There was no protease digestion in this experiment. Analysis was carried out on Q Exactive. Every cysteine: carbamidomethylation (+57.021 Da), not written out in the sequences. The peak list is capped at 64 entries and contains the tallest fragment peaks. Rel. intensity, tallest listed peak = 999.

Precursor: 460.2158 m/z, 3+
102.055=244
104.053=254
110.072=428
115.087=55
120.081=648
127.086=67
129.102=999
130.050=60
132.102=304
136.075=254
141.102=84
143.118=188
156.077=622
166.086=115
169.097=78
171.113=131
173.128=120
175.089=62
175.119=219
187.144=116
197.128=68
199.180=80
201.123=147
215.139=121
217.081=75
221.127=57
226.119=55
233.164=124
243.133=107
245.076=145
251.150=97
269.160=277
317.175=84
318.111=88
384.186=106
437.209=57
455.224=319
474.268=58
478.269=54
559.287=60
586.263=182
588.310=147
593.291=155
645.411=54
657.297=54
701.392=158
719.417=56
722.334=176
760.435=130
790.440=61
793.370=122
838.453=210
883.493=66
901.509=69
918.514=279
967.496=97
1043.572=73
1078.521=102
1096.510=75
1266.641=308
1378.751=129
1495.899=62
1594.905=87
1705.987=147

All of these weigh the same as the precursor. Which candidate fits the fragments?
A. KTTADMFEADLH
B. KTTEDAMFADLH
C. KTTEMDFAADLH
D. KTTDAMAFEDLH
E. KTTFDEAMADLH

Answer: E

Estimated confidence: confident
Annotated peaks:
| m/z | ion |
|---|---|
| 156.077 | y1 |
| 269.160 | y2 |
| 384.186 | y3 |
| 455.224 | y4 |
| 586.263 | y5 |
| 657.297 | y6 |
| 478.269 | b4 |
| 593.291 | b5 |
| 722.334 | b6 |
| 793.370 | b7 |
| 251.150 | y2-18 |
| 437.209 | y4-18 |
| 318.111 | int(MAD) |
| 102.055 | imm. E |
| 104.053 | imm. M |
| 110.072 | imm. H |
| 120.081 | imm. F |